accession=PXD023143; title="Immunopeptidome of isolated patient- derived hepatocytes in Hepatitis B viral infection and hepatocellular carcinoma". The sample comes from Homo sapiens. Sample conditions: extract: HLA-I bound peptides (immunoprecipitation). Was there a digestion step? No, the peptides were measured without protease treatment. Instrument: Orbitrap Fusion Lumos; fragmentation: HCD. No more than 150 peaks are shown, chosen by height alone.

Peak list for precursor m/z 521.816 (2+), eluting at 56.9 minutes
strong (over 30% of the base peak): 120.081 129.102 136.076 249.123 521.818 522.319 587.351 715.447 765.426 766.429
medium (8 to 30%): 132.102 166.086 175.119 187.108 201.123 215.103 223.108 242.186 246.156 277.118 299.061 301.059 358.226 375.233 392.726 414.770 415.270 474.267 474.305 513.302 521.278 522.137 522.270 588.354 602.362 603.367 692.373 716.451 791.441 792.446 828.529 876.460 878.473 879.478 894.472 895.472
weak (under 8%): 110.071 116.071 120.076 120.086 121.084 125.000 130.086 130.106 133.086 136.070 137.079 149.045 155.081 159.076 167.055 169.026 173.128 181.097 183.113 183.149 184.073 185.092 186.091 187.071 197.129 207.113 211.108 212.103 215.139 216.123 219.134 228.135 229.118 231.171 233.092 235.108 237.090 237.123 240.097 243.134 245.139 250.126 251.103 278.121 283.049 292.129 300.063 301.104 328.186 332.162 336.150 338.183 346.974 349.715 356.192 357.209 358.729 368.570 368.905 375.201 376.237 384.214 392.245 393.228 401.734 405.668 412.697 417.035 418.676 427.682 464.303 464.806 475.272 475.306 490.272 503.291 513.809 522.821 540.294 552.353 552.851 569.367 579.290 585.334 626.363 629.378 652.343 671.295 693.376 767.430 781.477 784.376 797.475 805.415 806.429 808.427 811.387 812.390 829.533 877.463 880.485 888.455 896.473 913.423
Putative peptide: DVLKLVEAR
Assignment confidence: secure, 99%
Competing matches: nothing close
Elemental formula: C46H83N13O14 | Calculated mass: 1041.6182 Da | Matched intensity: 34% | Measured neutral mass: 1041.617 Da | Order taken from the database: none
Peak identities:
m/z 175.12: y1+
m/z 246.16: y2+
m/z 375.20: y3+
m/z 474.27: y4+
m/z 587.35: y5+
m/z 715.45: y6+
m/z 358.23: y6++
m/z 828.53: y7+
m/z 414.77: y7++
m/z 464.30: y8++
m/z 215.10: b2+
m/z 328.19: b3+
m/z 569.37: b5+
m/z 797.48: b7+
m/z 349.72: y6-NH3++
m/z 187.11: a2+
m/z 513.30: precursor-NH3++
m/z 521.82: precursor++
m/z 358.73: y6++ 13C
m/z 415.27: y7++ 13C
m/z 464.81: y8++ 13C
m/z 475.27: y4+ 13C
m/z 522.32: precursor++ 13C
m/z 522.82: precursor++ 13C2
m/z 588.35: y5+ 13C
m/z 716.45: y6+ 13C
m/z 829.53: y7+ 13C